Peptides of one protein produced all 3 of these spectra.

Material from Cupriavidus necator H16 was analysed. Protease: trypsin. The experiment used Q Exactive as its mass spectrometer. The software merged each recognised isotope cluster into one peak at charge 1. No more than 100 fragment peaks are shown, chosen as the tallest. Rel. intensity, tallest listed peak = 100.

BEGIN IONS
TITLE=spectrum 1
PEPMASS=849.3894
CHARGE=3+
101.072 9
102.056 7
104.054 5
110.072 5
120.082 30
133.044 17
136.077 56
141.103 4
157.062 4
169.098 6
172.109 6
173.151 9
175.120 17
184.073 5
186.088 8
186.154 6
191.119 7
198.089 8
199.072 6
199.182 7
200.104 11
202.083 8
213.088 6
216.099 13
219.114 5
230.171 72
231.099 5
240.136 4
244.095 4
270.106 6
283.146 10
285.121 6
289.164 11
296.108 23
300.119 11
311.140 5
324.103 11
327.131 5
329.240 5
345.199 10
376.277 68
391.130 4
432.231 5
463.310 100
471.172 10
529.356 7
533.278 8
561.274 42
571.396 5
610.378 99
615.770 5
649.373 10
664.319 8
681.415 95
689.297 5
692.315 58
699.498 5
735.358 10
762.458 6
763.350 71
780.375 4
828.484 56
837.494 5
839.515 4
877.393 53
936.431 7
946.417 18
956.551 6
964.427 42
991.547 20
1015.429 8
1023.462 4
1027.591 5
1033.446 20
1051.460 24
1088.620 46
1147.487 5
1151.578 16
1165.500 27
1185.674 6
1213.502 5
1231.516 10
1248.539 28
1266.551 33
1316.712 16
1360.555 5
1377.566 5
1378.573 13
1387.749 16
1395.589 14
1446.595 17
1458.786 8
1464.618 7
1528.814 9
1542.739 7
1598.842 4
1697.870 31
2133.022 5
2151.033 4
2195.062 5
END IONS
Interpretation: (+229.16)-DSEMANSSNTEC(+57.02)YFAFSK(+229.16)
Estimated confidence: confident, 99%
Peaks accounted for:
  463.310 y2
  610.378 y3
  681.415 y4
  230.171 intact tag
  763.350 b5
  376.277 y1
  692.315 b4
  136.077 Imm-Y
  828.484 y5
  877.393 b6
  964.427 b7
  561.274 b3
  1266.551 b10
  120.082 Imm-F
  1248.539 b10-H2O
  1165.500 b9
  1051.460 b8
  296.108 internal-C(+57.02)Y-CO
  991.547 y6
  1033.446 b8-H2O
  946.417 b7-H2O
  133.044 Imm-C(cam)
  1151.578 y7
  1395.589 b11
  216.099 internal-NT
  1378.573 b11-NH3
  324.103 internal-C(+57.02)Y
  345.199 b1
  735.358 a5
  283.146 internal-YF-CO
  471.172 internal-C(+57.02)YF
  198.089 internal-NT-H2O
  202.083 internal-NS
  533.278 a3
  664.319 a4
  186.088 internal-AN
  936.431 a7
  102.056 Imm-E
  191.119 internal-FA-CO
  213.088 internal-TE-H2O
  311.140 internal-YF
  432.231 b2
  231.099 internal-TE
  104.054 Imm-M
  1147.487 b9-H2O
  184.073 internal-NS-H2O
  219.114 internal-FA
  1023.462 a8
  391.130 internal-TEC(+57.02)

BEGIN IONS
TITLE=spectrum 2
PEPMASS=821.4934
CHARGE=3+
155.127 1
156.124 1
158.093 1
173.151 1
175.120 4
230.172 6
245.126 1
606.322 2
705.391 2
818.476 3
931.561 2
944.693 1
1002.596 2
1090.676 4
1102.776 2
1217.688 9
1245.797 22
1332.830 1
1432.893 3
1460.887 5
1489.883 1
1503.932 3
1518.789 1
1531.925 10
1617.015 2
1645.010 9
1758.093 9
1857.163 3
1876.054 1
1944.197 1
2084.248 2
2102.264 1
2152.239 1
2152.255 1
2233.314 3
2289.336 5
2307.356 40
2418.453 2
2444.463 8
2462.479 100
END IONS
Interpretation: (+229.16)-K(+229.16)K(+229.16)WDSQAILVSGTVSR
Estimated confidence: confident, 99%
Peaks accounted for:
  2462.479 prec
  1245.797 b4
  1531.925 b7
  1645.010 b8
  1217.688 y12
  1758.093 b9
  230.172 intact tag
  1460.887 b6
  175.120 y1
  818.476 y8
  1857.163 b10
  1503.932 a7
  1432.893 a6
  705.391 y7
  931.561 y9
  606.322 y6
  1002.596 y10
  1617.015 a8
  1102.776 a3
  2084.248 b13-H2O
  944.693 b2
  1332.830 b5
  245.126 y2-NH3
  1876.054 y15
  2102.264 b13
  158.093 y1-NH3
  1944.197 b11
  1518.789 y14

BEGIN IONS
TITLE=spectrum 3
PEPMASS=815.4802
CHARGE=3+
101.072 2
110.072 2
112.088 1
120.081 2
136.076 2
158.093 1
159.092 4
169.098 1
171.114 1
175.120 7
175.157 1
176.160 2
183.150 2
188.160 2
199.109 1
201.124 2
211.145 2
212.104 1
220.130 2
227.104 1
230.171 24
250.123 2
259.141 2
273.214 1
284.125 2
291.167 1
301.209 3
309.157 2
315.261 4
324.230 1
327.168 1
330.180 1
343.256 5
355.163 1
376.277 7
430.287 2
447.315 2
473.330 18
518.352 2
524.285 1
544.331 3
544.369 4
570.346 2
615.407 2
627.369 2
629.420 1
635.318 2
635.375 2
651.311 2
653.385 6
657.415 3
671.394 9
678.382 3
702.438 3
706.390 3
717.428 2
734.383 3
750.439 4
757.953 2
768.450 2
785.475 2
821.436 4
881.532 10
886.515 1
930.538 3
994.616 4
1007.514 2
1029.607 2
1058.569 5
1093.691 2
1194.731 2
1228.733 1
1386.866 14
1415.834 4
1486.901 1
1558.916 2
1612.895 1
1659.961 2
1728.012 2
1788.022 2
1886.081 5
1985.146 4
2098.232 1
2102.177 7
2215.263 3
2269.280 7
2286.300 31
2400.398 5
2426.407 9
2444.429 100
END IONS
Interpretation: (+229.16)-ISNLQTGDK(+229.16)VNVTGVLATR
Estimated confidence: confident, 99%
Peaks accounted for:
  2444.429 prec
  230.171 intact tag
  1386.866 y11
  2102.177 y18
  175.120 y1
  343.256 b1
  1886.081 b14
  1058.569 b8
  315.261 a1
  1415.834 b9
  1985.146 b15
  930.538 y9
  544.331 b3
  657.415 b4
  768.450 b5-NH3
  430.287 b2
  1659.961 y14
  101.072 Imm-Q
  717.428 y7
  1728.012 b12
  1029.607 y10
  1558.916 y13
  757.953 b10(2+)
  785.475 b5
  1788.022 y15
  259.141 y2-NH3
  886.515 b6
  2098.232 b16
  330.180 y3-NH3
  158.093 y1-NH3
  112.088 Imm-R-NH3
  629.420 a4

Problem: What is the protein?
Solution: Hypothetical lipoprotein (H16_B2304, Q0JYT8).

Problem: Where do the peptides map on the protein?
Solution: KKWDSQAILVSGTVSR (71-86), ISNLQTGDKVNVTGVLATR (129-147), DSEMANSSNTECYFAFSK (148-165).

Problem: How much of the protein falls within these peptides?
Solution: covered=53; length=206 residues; coverage=26%